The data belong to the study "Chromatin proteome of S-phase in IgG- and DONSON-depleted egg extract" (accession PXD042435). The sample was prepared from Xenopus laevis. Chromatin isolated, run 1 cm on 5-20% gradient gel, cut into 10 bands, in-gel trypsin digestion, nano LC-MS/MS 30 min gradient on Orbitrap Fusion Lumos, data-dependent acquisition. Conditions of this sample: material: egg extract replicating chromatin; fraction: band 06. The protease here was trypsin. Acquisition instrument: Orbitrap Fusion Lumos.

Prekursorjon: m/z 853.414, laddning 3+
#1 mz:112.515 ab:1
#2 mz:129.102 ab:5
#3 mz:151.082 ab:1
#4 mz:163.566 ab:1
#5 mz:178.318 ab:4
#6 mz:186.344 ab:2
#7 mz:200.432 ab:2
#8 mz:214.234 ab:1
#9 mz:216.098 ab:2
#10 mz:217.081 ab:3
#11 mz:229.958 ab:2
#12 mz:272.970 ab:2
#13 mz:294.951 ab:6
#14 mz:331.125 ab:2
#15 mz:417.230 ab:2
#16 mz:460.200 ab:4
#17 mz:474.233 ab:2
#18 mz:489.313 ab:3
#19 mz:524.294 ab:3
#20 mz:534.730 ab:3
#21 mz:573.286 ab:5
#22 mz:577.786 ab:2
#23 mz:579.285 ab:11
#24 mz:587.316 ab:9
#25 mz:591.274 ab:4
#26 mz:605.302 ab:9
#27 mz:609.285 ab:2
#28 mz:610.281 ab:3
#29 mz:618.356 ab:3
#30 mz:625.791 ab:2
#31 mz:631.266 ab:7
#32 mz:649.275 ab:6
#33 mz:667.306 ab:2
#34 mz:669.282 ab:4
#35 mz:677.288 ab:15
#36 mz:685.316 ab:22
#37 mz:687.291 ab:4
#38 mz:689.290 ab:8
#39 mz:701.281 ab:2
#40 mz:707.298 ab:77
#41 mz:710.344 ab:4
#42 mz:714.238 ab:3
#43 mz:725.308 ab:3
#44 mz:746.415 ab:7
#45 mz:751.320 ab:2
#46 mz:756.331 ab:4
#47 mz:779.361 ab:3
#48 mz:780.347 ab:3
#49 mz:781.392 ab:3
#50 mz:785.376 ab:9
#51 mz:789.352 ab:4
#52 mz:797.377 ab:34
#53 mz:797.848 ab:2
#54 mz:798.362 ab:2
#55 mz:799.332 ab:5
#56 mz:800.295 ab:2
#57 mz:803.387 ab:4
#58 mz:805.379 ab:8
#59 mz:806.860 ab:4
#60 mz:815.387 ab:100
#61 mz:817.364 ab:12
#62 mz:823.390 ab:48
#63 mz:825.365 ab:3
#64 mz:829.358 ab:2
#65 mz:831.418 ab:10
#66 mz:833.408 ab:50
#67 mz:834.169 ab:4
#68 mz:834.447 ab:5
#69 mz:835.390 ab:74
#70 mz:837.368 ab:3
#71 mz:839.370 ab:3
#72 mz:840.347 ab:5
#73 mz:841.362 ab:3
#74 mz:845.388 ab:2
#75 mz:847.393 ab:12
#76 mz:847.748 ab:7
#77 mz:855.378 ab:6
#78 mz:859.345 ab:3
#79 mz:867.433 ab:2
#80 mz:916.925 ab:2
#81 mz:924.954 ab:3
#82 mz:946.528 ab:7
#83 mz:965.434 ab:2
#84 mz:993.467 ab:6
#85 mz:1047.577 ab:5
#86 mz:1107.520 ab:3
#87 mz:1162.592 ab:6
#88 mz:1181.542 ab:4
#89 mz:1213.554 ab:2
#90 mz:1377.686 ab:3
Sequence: TDKDLHDENLSQDTLSQESVRK (90%)
Theoretical neutral mass: 2557.2256 Da; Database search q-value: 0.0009; Species: Xenopus laevis; Precursor neutral mass: 2557.220 Da
Explained peaks:
- 489.313: y4+
- 618.356: y5+
- 746.415: y6+
- 417.230: y7++
- 946.528: y8+
- 1047.577: y9+
- 524.294: y9++
- 1162.592: y10+
- 1377.686: y12+
- 867.433: y15++
- 924.954: y16++
- 993.467: y17++
- 1107.520: y19++
- 781.392: y20+++
- 217.081: b2+
- 460.200: b4+
- 573.286: b5+
- 710.344: b6+
- 825.365: b7+
- 534.730: b9++
- 1181.542: b10+
- 591.274: b10++
- 756.331: b13++
- 806.860: b14++
- 129.102: y1-H2O+
- 625.791: b11-H2O++
- 797.848: b14-H2O++
- 797.377: a7+
- 847.748: p-NH3+++